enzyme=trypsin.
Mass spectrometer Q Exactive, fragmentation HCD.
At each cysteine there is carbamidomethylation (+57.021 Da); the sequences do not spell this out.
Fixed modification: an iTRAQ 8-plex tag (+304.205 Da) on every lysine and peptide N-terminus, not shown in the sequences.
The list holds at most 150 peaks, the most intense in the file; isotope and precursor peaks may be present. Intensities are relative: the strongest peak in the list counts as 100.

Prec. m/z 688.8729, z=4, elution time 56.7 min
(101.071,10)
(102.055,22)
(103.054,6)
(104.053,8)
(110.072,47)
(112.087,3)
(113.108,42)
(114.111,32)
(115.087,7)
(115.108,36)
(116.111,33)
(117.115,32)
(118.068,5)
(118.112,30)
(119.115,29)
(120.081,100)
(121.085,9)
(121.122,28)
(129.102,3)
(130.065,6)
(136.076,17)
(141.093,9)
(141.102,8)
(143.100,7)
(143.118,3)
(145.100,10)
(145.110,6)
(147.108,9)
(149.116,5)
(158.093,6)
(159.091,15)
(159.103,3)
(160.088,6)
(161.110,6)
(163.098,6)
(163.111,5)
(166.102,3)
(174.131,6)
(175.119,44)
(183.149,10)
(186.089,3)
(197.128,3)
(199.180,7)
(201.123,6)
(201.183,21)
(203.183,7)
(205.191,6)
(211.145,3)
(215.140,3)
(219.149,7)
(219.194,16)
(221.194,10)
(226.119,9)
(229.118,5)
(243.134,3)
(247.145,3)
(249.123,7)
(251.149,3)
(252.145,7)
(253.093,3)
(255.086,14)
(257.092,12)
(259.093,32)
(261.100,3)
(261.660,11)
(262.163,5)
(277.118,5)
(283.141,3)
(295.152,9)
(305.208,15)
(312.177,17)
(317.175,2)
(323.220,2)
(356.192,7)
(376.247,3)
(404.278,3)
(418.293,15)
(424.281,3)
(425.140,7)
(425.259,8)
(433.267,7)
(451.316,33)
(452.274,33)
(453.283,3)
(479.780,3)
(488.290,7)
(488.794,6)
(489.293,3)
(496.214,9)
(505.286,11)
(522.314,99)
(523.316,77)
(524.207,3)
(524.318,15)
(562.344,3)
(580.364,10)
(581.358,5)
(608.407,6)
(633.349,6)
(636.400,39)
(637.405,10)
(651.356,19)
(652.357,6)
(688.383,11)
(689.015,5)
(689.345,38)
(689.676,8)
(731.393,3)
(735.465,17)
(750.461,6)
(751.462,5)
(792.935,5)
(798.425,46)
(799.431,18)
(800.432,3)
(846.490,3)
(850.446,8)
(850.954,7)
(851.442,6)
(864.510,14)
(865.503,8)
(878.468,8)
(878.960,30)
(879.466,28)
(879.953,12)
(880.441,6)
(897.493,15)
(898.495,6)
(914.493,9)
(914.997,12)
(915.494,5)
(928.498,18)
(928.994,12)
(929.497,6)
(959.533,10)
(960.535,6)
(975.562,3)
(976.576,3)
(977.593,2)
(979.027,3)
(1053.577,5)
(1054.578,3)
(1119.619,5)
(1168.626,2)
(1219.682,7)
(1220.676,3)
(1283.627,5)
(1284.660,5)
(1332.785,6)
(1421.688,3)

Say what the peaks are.
175.119: y1 +R, 312.177: y2 +H, 425.259: y3 +I, 522.314: y4 +P, 261.660: y4^2, 651.356: y5 +E, 798.425: y6 +F, 897.493: y7 +V, 1053.577: y9 +GV, 1168.626: y10 +D, 1283.627: y11 +D, 452.274: b1 +F, 636.400: b3 +AL, 735.465: b4 +V, 864.510: b5 +E, 977.593: b6 +L, 1219.682: b8 +QN, 1332.785: b9 +L, 792.935: b11^2 +HD, 850.446: b12^2 +D, 878.960: b13^2 +G, 928.498: b14^2 +V, 158.093: y1-NH3, 295.152: y2-NH3, 505.286: y4-NH3, 633.349: y5-H2O, 317.175: y5-H2O^2, 846.490: b5-H2O, 424.281: a1, 608.407: a3, 183.149: int(PI-CO), 201.123: int(VE-CO), 211.145: int(PI), 215.140: int(EL-CO), 219.149: int(VF-CO), 229.118: int(VE), 243.134: int(EL), 247.145: int(VF), 249.123: int(FE-CO), 251.149: int(LH), 253.093: int(HD), 277.118: int(FE), 356.192: int(LQN), 425.140: int(HDDG), 101.071: Q immonium, 102.055: E immonium, 110.072: H immonium, 112.087: R-NH3 immonium, 113.108: reporter ion, 114.111: reporter ion, 115.108: reporter ion, 116.111: reporter ion, 117.115: reporter ion, 118.112: reporter ion, 119.115: reporter ion, 121.122: reporter ion, 262.163: y4^2 M+1, 637.405: b3 M+1, 652.357: y5 M+1, 799.431: y6 M+1, 800.432: y6 M+2, 850.954: b12^2 M+1, 879.466: b13^2 M+1, 898.495: y7 M+1, 928.994: b14^2 M+1, 929.497: b14^2 M+2, 1054.578: y9 M+1, 1220.676: b8 M+1

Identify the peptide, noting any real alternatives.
{"FALVELQNLHDDGVVFEPIHR": "99%"}